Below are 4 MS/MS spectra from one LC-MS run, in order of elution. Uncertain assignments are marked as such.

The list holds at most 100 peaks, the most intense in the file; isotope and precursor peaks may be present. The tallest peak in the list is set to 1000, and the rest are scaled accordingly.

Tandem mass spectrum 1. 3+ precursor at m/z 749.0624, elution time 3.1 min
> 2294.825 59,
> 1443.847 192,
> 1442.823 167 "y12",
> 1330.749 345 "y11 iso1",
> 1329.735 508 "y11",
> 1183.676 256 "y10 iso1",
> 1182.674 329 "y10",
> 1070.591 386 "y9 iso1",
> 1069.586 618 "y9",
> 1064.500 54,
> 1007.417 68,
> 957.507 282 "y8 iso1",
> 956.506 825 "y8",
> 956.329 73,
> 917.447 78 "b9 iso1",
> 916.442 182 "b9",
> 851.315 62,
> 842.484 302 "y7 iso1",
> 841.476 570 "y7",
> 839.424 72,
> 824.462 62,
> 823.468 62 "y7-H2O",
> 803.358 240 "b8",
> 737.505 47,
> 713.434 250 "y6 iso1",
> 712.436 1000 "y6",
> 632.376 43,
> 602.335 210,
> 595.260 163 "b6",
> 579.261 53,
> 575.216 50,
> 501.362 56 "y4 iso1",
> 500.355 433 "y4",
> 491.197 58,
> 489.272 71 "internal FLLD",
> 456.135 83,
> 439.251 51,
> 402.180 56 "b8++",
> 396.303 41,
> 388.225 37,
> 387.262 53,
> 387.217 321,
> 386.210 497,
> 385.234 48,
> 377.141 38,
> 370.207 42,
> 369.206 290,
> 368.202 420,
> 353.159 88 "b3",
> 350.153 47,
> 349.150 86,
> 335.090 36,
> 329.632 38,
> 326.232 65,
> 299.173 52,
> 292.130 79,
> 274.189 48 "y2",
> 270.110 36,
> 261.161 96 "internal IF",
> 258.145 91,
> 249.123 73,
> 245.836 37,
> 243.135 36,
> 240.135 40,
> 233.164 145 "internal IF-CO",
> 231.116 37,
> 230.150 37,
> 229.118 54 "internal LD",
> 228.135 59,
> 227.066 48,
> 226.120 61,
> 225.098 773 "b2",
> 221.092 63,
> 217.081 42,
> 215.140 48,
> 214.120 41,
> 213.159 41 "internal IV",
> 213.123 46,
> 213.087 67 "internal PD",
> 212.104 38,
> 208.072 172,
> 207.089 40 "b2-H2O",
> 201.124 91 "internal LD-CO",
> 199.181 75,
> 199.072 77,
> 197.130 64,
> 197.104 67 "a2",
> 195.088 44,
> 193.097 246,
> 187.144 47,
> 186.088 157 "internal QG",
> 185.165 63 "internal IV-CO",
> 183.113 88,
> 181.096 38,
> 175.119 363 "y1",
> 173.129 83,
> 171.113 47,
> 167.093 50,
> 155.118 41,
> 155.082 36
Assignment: SHQGANHAIFLLDEPDIIVR (99%)
Formula: C100H157N29O30
Monoisotopic mass: 2244.1651 Da

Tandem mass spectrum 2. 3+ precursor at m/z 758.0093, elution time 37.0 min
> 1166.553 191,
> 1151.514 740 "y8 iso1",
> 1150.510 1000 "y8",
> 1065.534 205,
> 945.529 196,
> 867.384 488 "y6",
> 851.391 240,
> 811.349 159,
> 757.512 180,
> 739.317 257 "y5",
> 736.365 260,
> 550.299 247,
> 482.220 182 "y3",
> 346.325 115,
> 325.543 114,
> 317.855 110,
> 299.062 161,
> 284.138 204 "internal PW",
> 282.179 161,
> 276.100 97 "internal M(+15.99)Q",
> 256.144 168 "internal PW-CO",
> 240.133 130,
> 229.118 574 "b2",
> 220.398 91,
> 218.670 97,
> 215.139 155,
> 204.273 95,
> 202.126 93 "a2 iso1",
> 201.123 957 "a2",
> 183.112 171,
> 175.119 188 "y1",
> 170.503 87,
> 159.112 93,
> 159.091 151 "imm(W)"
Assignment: EVVSGLDFM(+15.99)QPWQEQC(+57.02)FR (90%)
Formula: C100H146N26O31S2
Monoisotopic mass: 2271.0089 Da

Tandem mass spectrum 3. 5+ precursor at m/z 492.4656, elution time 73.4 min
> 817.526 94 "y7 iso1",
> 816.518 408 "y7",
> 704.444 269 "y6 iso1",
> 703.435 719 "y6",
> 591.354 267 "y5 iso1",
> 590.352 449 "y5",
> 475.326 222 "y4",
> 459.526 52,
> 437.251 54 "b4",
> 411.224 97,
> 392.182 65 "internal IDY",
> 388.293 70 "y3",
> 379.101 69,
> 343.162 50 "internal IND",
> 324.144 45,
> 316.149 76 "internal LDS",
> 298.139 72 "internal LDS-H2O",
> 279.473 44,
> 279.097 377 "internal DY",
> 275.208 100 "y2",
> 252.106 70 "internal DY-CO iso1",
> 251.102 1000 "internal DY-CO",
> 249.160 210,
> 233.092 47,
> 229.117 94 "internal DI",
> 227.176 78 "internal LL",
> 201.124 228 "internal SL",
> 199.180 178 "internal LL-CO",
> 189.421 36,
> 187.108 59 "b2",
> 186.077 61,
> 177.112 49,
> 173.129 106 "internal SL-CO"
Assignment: VSLHFTHSINDIDYLLDSLKK (90%)
Formula: C112H176N28O34
Monoisotopic mass: 2457.2904 Da

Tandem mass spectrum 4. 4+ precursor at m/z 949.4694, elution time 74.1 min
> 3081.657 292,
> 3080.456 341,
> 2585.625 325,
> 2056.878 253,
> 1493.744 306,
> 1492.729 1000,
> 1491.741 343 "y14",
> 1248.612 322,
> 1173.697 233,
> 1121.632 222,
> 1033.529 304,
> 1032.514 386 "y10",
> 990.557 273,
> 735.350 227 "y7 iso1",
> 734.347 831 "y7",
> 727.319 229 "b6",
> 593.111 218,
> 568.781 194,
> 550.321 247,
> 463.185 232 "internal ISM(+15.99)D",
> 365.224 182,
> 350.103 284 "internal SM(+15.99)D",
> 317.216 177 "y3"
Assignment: HFNEQAGKLPSVSFSVISM(+15.99)DLPFSQGQIC(+57.02)GAEGIK (60%); else other (40%)

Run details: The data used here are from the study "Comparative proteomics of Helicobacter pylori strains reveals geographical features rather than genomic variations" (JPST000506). Conditions of this sample: organism: Helicobacter pylori. Digestion protease: trypsin.